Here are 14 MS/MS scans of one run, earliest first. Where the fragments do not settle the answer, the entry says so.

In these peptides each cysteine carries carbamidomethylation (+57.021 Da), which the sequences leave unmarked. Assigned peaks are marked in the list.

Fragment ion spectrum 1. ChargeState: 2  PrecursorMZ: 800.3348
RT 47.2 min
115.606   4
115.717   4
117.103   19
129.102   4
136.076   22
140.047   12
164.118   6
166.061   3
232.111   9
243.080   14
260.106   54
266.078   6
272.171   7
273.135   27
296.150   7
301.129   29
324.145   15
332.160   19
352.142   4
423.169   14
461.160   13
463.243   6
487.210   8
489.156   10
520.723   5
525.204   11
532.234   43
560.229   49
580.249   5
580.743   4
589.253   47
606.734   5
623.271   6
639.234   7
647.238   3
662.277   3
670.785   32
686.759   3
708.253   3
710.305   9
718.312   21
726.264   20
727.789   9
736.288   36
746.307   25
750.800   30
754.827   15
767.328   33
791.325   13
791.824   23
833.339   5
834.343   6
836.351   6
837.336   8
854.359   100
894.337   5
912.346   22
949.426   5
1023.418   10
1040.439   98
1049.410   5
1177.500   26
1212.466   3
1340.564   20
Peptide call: unidentified

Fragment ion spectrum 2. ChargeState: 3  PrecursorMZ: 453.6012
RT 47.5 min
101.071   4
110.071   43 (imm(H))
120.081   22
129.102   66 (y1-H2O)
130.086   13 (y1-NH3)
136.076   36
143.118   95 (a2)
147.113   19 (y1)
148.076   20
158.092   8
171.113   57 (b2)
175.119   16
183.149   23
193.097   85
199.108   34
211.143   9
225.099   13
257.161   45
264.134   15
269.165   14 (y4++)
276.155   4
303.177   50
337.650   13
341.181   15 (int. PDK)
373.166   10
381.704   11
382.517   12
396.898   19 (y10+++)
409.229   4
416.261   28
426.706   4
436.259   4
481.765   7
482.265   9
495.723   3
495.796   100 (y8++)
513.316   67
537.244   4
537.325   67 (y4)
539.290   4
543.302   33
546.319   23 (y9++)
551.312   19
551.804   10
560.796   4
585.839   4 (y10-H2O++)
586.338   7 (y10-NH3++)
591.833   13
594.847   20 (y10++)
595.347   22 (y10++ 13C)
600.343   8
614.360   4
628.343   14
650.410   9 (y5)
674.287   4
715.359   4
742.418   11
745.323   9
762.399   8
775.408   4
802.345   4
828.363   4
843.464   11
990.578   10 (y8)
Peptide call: GIPTPDKIPHRK, 0.99
Elemental formula: C61H103N19O16 | Theoretical neutral mass: 1357.7830 Da | Precursor mass error: -0.9 ppm | Cleavages seen: 6 of 11 | Residues the ladder does not order: G1-I2, P5-K7, P9-R11

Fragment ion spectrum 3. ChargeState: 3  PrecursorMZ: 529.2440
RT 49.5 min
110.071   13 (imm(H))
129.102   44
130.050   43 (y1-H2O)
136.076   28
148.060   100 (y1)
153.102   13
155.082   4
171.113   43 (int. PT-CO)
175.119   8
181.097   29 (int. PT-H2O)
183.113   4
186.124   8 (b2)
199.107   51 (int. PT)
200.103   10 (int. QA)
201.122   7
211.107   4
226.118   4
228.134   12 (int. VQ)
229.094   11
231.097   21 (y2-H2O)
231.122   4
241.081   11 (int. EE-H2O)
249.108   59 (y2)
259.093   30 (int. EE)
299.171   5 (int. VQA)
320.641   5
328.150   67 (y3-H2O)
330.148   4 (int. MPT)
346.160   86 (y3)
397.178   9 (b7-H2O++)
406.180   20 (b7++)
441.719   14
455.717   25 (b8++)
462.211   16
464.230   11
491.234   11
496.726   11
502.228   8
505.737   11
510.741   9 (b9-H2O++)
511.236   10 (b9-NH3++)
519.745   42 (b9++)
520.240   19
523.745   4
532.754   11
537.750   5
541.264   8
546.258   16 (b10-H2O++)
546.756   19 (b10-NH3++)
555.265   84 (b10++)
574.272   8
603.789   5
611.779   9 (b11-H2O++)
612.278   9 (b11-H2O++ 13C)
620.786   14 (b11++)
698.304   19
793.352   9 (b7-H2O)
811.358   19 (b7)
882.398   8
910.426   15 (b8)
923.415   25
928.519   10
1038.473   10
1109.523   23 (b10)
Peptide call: GKHTEEEVQAMPTE, 0.99
Elemental formula: C65H104N18O26S | Theoretical neutral mass: 1584.7090 Da | Precursor mass error: +0.7 ppm | Cleavages seen: 8 of 13 | Residues the ladder does not order: G1-K2, H3-E7

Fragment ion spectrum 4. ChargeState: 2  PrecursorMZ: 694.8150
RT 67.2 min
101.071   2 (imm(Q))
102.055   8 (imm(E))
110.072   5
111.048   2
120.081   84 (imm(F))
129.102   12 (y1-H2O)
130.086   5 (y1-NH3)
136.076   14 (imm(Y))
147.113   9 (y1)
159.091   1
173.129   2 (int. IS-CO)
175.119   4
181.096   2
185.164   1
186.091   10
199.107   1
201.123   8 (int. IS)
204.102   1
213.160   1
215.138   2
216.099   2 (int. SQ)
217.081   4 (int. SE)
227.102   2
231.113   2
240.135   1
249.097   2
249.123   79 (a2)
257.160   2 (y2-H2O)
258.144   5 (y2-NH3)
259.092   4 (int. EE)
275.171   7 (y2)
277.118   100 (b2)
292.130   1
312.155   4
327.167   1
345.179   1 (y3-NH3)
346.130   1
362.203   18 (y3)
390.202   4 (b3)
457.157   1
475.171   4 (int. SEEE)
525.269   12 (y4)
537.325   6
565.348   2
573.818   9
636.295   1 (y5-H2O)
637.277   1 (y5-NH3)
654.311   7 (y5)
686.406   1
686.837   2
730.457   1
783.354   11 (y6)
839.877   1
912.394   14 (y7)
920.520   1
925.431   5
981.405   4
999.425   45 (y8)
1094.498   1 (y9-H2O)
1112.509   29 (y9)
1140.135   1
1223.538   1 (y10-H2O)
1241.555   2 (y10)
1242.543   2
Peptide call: FEISEEEYSQK, 0.99
Elemental formula: C61H89N13O24 | Theoretical neutral mass: 1387.6143 Da | Precursor mass error: +0.8 ppm | Cleavages seen: 10 of 10 | Residues the ladder does not order: none

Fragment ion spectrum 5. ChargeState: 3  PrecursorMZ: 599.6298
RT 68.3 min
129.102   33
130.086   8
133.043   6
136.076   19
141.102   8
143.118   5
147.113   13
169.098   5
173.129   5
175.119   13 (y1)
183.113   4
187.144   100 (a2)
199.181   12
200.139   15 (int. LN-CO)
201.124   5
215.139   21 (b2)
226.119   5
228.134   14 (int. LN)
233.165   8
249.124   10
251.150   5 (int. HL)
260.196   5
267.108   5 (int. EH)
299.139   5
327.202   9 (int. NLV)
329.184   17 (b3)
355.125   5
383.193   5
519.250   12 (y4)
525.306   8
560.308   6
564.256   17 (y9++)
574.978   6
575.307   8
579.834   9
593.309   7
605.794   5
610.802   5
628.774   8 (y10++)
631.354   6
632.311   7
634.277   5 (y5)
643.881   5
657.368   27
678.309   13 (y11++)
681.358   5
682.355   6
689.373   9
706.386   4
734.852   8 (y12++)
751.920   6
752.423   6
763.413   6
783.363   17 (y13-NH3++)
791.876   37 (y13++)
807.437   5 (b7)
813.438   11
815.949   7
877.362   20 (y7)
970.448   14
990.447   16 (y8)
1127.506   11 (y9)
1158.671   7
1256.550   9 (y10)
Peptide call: TLNLVEHLNEDQSER, 0.99
Elemental formula: C74H121N23O29 | Theoretical neutral mass: 1795.8701 Da | Precursor mass error: -1.4 ppm | Cleavages seen: 10 of 14 | Residues the ladder does not order: T1-L2, N9-E10, Q12-E14

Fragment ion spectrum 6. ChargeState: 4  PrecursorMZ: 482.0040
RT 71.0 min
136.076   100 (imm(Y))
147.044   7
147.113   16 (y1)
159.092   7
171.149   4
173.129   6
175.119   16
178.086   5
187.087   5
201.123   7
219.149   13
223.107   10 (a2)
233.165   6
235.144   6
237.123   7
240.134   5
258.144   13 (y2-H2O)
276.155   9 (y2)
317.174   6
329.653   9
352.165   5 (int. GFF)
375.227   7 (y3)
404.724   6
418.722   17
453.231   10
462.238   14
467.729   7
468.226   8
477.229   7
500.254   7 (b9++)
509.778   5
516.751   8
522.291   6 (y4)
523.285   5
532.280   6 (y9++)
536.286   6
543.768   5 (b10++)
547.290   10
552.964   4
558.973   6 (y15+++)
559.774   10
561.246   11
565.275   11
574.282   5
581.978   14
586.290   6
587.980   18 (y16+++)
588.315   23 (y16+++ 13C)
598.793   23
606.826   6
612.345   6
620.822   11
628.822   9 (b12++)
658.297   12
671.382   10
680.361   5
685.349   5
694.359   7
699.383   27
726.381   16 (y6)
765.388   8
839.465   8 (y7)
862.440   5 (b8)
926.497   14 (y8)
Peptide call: YSARPSSIHSIGFFVEK, 0.99
Elemental formula: C89H133N23O25 | Theoretical neutral mass: 1923.9843 Da | Precursor mass error: +1.3 ppm | Cleavages seen: 11 of 16 | Residues the ladder does not order: A3-I8

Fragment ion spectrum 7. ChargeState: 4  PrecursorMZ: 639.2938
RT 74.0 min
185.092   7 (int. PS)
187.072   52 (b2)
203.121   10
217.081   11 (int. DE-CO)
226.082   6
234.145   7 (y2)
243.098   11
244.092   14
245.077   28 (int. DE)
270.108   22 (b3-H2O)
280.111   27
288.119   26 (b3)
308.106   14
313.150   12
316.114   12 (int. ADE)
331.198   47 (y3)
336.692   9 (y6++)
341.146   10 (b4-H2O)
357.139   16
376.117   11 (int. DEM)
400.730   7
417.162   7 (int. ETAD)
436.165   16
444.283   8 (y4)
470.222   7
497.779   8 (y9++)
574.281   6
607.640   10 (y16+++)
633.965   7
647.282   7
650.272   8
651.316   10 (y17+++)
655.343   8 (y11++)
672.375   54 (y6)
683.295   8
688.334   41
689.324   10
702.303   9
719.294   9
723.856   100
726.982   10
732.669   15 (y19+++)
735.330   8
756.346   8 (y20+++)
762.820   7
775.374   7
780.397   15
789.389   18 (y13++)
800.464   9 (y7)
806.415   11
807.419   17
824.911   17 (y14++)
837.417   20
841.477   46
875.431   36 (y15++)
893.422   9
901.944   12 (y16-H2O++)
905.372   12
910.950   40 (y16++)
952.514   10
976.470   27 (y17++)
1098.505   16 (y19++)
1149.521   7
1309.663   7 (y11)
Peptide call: GETADEMATAMHWEGHKPMLPSK, 0.99
Elemental formula: C109H168N30O35S3 | Theoretical neutral mass: 2553.1451 Da | Precursor mass error: +0.4 ppm | Cleavages seen: 15 of 22 | Residues the ladder does not order: G1-E2, D5-E6, M11-H12, W13-E14, G15-H16, P18-M19, S22-K23

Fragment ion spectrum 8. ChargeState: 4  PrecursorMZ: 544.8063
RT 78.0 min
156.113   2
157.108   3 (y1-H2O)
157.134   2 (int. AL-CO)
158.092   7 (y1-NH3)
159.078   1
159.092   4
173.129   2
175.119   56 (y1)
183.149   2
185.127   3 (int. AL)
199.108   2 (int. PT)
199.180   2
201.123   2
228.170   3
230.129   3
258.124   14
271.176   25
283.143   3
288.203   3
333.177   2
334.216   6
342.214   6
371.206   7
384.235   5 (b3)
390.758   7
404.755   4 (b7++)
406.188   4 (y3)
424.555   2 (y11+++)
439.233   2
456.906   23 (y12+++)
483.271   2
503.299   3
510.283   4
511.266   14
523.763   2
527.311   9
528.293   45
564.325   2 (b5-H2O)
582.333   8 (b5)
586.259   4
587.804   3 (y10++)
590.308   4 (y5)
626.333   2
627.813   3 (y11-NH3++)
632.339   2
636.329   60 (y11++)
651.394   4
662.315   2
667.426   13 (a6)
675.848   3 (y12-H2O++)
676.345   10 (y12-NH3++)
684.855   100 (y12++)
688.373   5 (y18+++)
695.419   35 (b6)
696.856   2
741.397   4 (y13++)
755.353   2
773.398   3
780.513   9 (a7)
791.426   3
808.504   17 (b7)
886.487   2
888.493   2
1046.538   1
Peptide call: INRPTLLPPLREGEALACR, 0.99
Elemental formula: C94H162N30O27S | Theoretical neutral mass: 2175.1946 Da | Precursor mass error: +0.7 ppm | Cleavages seen: 10 of 18 | Residues the ladder does not order: N2-R3, P4-T5, L10-E14, A15-L16, A17-C18

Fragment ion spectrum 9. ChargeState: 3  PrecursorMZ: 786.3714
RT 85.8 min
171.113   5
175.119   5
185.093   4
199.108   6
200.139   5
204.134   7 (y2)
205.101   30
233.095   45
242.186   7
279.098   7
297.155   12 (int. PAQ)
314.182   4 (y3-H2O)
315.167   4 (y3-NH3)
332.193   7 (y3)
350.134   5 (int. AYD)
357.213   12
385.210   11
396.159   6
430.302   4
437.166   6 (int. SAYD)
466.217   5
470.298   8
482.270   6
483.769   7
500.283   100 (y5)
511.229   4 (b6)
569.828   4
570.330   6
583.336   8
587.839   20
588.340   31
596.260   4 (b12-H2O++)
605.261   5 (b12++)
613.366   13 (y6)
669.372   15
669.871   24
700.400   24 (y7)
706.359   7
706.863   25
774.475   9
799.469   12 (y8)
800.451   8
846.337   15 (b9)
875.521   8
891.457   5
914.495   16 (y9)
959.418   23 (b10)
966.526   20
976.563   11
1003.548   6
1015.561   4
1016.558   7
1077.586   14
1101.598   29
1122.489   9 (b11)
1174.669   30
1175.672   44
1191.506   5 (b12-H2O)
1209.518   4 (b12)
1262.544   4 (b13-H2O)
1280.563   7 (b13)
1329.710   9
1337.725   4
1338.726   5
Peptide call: GSSHAAGYDLYSAYDVSIPAQGK, 0.99
Elemental formula: C104H153N27O36 | Theoretical neutral mass: 2356.0972 Da | Precursor mass error: -2.0 ppm | Cleavages seen: 13 of 22 | Residues the ladder does not order: G1-A6, G7-D9, P19-A20, G22-K23
Another precursor seems to contribute: TMYPTTTGTSVLGIK [z=2] - b2 233.095, b3 396.159, y4 430.302, y8 774.475, y9 875.521, y10 976.563, y12 1174.669, y13 1337.725

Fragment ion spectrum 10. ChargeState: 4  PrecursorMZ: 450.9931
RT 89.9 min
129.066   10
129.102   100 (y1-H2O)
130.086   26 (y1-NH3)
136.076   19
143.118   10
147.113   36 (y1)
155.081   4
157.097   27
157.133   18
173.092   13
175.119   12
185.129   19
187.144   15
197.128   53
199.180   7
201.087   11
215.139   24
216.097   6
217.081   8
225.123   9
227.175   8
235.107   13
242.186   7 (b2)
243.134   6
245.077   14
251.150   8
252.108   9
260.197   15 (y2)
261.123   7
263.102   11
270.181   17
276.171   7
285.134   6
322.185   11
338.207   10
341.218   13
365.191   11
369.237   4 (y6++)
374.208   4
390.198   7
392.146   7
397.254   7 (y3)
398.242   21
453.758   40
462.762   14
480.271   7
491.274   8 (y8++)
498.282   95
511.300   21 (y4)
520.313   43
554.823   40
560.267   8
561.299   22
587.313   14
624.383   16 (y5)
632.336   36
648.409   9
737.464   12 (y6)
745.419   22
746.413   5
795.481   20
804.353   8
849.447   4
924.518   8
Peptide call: IKTNTDFDELINHLK, 0.90
Elemental formula: C80H129N21O26 | Theoretical neutral mass: 1799.9418 Da | Precursor mass error: +0.8 ppm | Cleavages seen: 8 of 14 | Residues the ladder does not order: I1-K2, T3-F7, D8-E9

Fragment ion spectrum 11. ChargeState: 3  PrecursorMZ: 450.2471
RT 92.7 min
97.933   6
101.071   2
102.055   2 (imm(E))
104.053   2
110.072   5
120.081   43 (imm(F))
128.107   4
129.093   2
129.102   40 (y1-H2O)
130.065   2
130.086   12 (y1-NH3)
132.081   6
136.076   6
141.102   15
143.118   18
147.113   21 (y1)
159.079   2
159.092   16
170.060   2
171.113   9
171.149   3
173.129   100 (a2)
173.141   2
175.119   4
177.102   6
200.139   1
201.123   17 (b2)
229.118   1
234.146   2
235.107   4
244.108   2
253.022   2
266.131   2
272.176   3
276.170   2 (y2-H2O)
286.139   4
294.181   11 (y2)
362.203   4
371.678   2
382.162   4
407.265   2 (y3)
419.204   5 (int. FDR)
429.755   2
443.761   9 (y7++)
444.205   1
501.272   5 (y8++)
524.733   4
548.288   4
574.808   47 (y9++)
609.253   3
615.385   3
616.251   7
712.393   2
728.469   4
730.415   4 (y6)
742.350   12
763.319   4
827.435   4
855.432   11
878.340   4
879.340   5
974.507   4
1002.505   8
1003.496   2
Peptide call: SLFDRPPELFK, 0.99
Elemental formula: C64H97N15O17 | Theoretical neutral mass: 1347.7187 Da | Precursor mass error: +0.6 ppm | Cleavages seen: 7 of 10 | Residues the ladder does not order: S1-L2, P6-E8

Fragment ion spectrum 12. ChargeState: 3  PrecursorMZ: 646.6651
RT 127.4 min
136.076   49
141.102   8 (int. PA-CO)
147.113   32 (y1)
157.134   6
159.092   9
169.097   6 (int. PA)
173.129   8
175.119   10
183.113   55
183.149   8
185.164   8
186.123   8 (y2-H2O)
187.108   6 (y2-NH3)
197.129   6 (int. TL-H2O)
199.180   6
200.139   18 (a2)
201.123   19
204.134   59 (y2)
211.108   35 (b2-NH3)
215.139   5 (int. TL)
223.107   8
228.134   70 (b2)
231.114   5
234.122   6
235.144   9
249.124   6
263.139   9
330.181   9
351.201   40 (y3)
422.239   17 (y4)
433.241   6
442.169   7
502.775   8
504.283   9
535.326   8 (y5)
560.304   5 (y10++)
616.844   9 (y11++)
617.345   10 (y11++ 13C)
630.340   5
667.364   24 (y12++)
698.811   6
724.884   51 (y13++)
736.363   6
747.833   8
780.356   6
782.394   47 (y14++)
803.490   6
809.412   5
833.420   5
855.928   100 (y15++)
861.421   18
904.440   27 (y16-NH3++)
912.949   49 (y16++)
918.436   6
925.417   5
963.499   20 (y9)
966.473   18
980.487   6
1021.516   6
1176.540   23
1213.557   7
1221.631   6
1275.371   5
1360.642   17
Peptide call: LNFDDTLRPAMELAFGK, 0.99
Elemental formula: C87H136N22O26S | Theoretical neutral mass: 1936.9717 Da | Precursor mass error: +0.9 ppm | Cleavages seen: 13 of 16 | Residues the ladder does not order: P9-E12

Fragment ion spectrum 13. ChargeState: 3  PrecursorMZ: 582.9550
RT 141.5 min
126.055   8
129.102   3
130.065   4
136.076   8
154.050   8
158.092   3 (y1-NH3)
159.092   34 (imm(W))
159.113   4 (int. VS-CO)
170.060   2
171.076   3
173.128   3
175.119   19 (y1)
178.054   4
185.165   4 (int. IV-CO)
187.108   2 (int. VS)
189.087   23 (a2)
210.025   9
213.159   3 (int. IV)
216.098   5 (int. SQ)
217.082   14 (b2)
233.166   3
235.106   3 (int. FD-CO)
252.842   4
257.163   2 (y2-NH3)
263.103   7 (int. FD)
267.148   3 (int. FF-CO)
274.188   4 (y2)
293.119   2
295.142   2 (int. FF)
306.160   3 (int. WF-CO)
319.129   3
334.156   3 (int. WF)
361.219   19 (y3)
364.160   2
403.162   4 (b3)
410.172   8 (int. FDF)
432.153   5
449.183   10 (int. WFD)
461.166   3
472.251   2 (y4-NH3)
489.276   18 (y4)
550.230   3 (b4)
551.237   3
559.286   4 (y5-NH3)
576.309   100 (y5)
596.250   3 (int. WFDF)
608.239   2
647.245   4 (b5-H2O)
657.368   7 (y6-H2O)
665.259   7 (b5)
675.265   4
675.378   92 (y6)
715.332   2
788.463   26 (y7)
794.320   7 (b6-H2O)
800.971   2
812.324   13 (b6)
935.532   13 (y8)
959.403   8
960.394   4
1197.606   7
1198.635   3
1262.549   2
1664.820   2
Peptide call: SEWFDFFIVSQSVR, 0.99
Elemental formula: C83H115N19O23 | Theoretical neutral mass: 1745.8413 Da | Precursor mass error: +1.1 ppm | Cleavages seen: 12 of 13 | Residues the ladder does not order: S1-E2

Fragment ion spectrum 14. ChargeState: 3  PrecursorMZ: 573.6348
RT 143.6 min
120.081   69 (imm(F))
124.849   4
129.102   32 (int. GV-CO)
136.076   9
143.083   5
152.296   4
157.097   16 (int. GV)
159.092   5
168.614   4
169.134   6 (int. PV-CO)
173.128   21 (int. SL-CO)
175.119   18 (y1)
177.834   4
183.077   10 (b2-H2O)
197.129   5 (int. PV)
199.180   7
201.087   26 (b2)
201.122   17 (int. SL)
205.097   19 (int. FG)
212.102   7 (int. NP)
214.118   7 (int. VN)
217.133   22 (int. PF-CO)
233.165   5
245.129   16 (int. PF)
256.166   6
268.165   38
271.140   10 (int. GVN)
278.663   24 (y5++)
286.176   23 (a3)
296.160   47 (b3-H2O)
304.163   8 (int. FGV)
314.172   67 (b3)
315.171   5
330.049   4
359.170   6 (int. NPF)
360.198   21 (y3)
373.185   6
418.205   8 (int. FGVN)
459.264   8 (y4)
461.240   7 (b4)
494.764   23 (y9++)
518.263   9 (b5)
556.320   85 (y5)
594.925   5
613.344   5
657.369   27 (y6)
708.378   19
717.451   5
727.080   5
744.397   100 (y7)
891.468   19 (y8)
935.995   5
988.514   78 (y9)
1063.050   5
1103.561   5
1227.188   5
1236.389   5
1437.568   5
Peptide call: (ac)-ASLFGVNPFSTPVGQR, 0.99
Elemental formula: C78H119N21O23 | Theoretical neutral mass: 1717.8788 Da | Precursor mass error: +2.2 ppm | Cleavages seen: 12 of 15 | Residues the ladder does not order: A1-S2, V6-N7, G14-Q15

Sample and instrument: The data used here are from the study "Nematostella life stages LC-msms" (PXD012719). The sample derives from Nematostella vectensis. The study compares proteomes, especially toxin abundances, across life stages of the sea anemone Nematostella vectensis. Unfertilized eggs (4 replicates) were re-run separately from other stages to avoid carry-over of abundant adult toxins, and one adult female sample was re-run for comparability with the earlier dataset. Peptides were produced with trypsin as the protease. Instrument: Q Exactive; fragmentation: HCD.